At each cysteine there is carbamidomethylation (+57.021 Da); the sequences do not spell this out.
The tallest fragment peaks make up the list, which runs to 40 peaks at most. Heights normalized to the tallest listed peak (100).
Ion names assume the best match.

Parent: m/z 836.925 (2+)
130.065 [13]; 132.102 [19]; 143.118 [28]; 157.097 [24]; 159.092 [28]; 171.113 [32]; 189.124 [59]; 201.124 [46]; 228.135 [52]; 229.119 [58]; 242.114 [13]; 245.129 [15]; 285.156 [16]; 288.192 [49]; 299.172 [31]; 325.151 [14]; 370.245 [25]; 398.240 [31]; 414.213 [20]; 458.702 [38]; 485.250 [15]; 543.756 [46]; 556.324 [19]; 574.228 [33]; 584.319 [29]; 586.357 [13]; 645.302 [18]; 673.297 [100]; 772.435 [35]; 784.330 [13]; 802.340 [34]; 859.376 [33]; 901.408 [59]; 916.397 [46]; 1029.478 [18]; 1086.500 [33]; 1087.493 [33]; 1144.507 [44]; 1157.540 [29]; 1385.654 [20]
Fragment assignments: 132.10 [y_1]; 159.09 [immonium W]; 171.11 [y_2-H2O]; 189.12 [y_2]; 201.12 [a_2]; 228.14 [internal GLG]; 229.12 [b_2]; 242.11 [internal PGS]; 285.16 [internal GAVG]; 288.19 [y_3]; 299.17 [internal GLGA]; 414.21 [internal AVWG]; 574.23 [internal PGSTCA]; 586.36 [y_7]; 772.44 [y_8]; 784.33 [b_8-H2O]; 802.34 [b_8]; 901.41 [b_9]; 1087.49 [b_10]; 1144.51 [b_11]; 1385.65 [b_14]
Proposed peptides:
1. VEPGSTCAVWGLGAVGL (confidence 99%)
Calculated mass: 1671.8290 Da
Backbone bonds with an ion: 8 of 16
Source protein: S-(hydroxymethyl)glutathione dehydrogenase (LOC116288230, A0A6P8HDZ0)
Neutral mass: 1671.835 Da
Specificity: one end was not made by the enzyme
Residues whose order the peaks leave open: V1-E2, P3-A8, L12-A14

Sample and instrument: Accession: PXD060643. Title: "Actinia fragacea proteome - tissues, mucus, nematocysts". The sample was prepared from Actinia fragacea. Sample details: extract: SDT buffer protein extract, trypsin digest. Cleavage enzyme: trypsin. Fragment spectra were generated by HCD and measured on Q Exactive HF.